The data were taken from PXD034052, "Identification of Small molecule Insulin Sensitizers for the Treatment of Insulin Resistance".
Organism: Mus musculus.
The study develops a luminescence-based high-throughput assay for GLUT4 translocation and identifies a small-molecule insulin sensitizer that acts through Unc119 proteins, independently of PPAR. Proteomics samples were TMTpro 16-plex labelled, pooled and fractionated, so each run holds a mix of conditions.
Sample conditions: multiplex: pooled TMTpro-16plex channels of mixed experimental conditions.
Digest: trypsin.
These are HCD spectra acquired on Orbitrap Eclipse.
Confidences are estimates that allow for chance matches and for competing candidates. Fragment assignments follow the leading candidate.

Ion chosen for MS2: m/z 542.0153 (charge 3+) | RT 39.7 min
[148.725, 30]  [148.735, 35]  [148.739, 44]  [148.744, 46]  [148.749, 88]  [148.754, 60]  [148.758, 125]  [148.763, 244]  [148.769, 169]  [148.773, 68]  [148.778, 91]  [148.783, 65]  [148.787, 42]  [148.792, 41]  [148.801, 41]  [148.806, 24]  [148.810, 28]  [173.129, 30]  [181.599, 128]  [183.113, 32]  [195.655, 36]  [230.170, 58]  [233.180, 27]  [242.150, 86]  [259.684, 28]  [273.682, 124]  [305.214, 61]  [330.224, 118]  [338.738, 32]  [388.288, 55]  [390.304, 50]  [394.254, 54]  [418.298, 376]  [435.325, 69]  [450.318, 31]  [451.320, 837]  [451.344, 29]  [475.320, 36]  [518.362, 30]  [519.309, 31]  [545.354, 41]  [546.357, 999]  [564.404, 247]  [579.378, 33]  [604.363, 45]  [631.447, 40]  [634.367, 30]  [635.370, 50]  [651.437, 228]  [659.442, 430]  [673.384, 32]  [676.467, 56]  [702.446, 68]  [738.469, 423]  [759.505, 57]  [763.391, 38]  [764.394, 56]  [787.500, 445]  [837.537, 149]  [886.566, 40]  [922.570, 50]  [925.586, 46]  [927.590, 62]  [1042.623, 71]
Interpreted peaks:
b(2)	546.357
y(1)	451.320
b(4)	787.500
b(3)	659.442
y(4)	738.469
b(1)	418.298
y(2)	564.404
y(3)	651.437
y(5)	837.537
int(QL)	242.150
b(7)-18	1042.623
intact tag	305.214
a(4)	759.505
a(1)	390.304
b(5)	886.566
a(3)	631.447
a(2)	518.362
Peptide: (+304.21)-IQLQVSSIK(+304.21) - 99%
PTMs: a TMTpro tag on the N-terminus and a TMTpro tag on K9
Molecular formula: C61[13C]14H132N14[15N]4O20
Monoisotopic mass: 1623.0216 Da
Backbone bonds with an ion: 8 of 8
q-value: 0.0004
Protein: Omega-amidase NIT2 (Nit2, Q9JHW2)
Protein positions: 9-17
Taxon: Mus musculus
Neutral mass: 1623.024 Da
Specificity: one end was not made by the enzyme